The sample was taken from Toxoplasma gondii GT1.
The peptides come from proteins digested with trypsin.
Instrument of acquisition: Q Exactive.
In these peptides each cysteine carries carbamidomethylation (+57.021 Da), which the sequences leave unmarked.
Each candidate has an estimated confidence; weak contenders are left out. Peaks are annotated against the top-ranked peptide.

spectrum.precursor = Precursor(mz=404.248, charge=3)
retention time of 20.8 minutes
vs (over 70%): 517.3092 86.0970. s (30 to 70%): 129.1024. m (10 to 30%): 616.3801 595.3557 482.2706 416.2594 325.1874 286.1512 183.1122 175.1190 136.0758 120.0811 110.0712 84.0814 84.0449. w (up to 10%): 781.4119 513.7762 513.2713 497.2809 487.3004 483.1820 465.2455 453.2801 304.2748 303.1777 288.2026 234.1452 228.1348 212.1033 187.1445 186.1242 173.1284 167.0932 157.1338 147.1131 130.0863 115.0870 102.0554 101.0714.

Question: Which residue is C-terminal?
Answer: Arginine (R).

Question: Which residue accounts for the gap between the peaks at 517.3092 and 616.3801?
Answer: The observed gap, 99.0709, agrees with the residue mass of valine (V), 99.0684.

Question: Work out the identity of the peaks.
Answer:
175.1190 → y1 +R
303.1777 → y2 +Q
416.2594 → y3 +I
517.3092 → y4 +T
616.3801 → y5 +V
482.2706 → b5
595.3557 → b6 +I
286.1512 → y2-17
465.2455 → b5-17
115.0870 → a2
212.1033 → int. PN
228.1348 → int. NI
325.1874 → int. PNI
453.2801 → int. KPNI
84.0449 → imm. Q-17
84.0814 → imm. K-17
86.0970 → imm. L/I
101.0714 → imm. Q

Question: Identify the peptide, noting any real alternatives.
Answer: AAKPNIVTIQR
Reliability: confident, 99%
Other possibilities: none close

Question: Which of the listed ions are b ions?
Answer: b5 and b6.

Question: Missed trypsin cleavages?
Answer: Zero.

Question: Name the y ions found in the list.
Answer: y1, y2, y3, y4 and y5.